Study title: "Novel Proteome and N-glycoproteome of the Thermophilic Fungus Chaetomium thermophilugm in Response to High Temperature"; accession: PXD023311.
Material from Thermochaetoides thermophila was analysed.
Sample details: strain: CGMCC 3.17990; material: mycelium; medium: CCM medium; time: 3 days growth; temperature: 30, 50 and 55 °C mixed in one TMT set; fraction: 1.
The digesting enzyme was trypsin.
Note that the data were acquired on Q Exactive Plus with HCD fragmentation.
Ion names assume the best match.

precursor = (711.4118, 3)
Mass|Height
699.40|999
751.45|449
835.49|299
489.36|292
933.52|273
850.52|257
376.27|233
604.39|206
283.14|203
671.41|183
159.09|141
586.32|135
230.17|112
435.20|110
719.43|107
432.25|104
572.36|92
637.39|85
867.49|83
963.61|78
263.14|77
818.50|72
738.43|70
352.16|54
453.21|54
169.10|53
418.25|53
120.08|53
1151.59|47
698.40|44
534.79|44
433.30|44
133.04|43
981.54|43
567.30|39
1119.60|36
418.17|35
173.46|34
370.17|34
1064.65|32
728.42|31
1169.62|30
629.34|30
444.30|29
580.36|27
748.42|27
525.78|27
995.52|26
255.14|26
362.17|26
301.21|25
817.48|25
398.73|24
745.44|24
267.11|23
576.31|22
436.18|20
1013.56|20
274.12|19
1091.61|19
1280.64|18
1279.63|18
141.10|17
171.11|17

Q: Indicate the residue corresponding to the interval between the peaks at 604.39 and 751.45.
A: The gap equals 147.06 and corresponds to phenylalanine (F), which has a residue mass of 147.07.

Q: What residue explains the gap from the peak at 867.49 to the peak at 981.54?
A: With a residue mass of 114.04, asparagine (N) matches the gap of 114.05.

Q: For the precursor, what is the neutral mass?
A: That works out to 2131.214 Da: (m/z − 1.00728) × 3.

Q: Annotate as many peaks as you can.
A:
imm F: 120.08
internal PA-CO: 141.10
internal PA: 169.10
internal GI: 171.11
whole tag: 230.17
internal PAN: 283.14
b_1: 301.21
internal VFD: 362.17
internal PANS: 370.17
y_1: 376.27
b_2: 432.25
y_2: 489.36
b_4: 586.32
y_3: 604.39
a_5: 671.41
b_5: 699.40
y_4: 751.45
y_5: 850.52
b_7: 867.49
y_6: 963.61
b_8: 981.54
y_7: 1064.65
b_10: 1169.62

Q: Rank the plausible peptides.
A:
1) (tmt)-AMPGIPANSTLVFDIK(tmt) [99%]

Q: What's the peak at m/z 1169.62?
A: m/z 1169.62 corresponds to b_10, i.e. the first 10 residues (AMPGIPANST), charge 1+.

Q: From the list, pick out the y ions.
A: y1, y2, y3, y4, y5, y6 and y7.

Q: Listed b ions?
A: b1, b2, b4, b5, b7, b8 and b10.